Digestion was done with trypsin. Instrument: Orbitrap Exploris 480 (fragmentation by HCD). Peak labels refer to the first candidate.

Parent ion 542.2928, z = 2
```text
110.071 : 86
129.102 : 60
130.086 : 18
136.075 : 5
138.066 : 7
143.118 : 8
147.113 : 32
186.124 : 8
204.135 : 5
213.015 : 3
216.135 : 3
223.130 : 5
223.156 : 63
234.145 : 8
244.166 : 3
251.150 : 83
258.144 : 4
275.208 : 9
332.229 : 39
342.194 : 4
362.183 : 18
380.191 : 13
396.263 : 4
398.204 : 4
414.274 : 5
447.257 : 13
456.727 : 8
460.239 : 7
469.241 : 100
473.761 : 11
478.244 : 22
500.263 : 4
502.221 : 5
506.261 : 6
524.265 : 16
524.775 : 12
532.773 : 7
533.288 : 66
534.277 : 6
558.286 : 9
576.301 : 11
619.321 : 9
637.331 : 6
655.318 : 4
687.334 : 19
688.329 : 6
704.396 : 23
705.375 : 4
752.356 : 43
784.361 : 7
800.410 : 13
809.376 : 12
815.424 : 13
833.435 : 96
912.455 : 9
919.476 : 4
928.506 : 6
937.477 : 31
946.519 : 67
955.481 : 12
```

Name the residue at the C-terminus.
Lysine, symbol K.

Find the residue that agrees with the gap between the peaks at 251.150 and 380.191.
The match is glutamate (E): gap 129.041, residue mass 129.043.

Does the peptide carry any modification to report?
No, none to report.

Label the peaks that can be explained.
Imm-H	110.071
y1-H2O+	129.102
y1-NH3+	130.086
y1+	147.113
int. GK	186.124
a2+	223.156
b2+	251.150
int. EK	258.144
y2+	275.208
y3+	332.229
b3-H2O+	362.183
b3+	380.191
y4+	447.257
b8-H2O++	460.239
b8++	469.241
y8++	473.761
prec-H2O++	533.288
y5-H2O+	558.286
y5+	576.301
b5-H2O+	619.321
b5+	637.331
y6+	704.396
b6+	752.356
b7+	809.376
y7-H2O+	815.424
y7+	833.435
y8-H2O+	928.506
b8+	937.477
y8+	946.519

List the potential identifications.
HLEKEDGKK (confidence 0.99)

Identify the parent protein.
Small ribosomal subunit protein bS1 (Celly_0178, F0RGI8, Cellulophaga lytica), residues 527 to 535.

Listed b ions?
b2, b3, b5, b6, b7 and b8.

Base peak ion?
m/z 469.241 represents b8++, namely the first 8 residues (HLEKEDGK), charge 2+.